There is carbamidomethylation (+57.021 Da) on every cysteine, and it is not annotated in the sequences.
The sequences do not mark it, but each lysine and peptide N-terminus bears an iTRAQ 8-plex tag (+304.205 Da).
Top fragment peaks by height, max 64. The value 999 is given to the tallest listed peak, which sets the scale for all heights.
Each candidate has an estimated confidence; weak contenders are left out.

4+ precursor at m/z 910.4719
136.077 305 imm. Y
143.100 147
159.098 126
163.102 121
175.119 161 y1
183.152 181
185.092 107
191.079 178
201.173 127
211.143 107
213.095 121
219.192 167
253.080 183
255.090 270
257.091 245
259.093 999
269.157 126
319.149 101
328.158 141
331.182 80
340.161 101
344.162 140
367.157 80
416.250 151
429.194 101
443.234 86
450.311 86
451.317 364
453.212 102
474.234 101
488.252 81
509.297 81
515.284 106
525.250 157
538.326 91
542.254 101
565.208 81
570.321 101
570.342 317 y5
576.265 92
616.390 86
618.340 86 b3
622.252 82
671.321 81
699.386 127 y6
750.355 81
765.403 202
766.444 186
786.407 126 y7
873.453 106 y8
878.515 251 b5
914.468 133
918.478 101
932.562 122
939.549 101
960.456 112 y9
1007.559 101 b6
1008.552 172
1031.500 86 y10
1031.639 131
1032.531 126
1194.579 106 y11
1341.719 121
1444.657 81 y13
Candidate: NQAFIEFADLNQAIAMISYYASSSEPAQVR
How sure: 0.90
Chemical formula: C155[13C]7H248N41[15N]O51S
Mass error: +15.3 ppm
Share of listed intensity explained: 21%
Bond coverage: 12 of 29
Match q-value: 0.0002
Residues the ladder does not order: N1-A3, F4-I5, F7-I17, S18-Y19, P26-V29

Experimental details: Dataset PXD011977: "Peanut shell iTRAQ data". The sample under study is from Arachis hypogaea. Sample details: run type: fraction series; material: shell; extract: high-pH reversed-phase peptide fraction; itraq channels: mixed treatment conditions. Enzyme: trypsin. The experiment used TripleTOF 5600 as its mass spectrometer.